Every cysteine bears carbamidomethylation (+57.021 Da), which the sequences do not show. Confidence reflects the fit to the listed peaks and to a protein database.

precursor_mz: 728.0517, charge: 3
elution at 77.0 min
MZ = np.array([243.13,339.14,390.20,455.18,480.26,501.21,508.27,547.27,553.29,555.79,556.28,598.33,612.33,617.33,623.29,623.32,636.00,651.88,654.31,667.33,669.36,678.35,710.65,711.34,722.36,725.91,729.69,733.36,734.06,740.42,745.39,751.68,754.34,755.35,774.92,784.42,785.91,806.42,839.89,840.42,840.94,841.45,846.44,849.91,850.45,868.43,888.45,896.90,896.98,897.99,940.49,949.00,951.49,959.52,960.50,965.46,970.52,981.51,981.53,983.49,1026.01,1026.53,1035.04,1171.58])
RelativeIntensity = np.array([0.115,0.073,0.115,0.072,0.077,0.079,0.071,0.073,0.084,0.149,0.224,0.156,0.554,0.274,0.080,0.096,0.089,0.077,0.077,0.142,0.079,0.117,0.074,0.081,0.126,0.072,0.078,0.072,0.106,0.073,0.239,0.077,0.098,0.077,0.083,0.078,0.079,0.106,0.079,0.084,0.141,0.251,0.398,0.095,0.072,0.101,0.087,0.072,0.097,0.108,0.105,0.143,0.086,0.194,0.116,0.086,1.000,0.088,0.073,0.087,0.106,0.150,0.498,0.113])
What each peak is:
mz,ion
243.13,b2
390.20,b3
480.26,y8++
547.27,b9-NH3++
555.79,b9++
598.33,y15+++
612.33,b10++
617.33,b5
725.91,y12++
745.39,y6
840.42,y14++
840.94,b14++
846.44,y7
896.98,y15++
959.52,y8
965.46,b8-NH3
970.52,y16++
1026.53,y17-NH3++
1035.04,y17++
Interpretation: IEFLNDHIQLLTQDLQNK, 0.99
Modified residues: none; Molecular formula: C97H156N26O31; Calculated mass: 2181.1430 Da; Precursor mass error: -4.4 ppm; Matched intensity: 51%; Observed mass: 2181.133 Da

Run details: Origin (species): Adineta vaga. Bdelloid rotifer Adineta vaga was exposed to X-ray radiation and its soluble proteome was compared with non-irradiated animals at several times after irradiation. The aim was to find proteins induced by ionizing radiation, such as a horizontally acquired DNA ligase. Digestion protease: trypsin. Spectrometer: timsTOF Pro.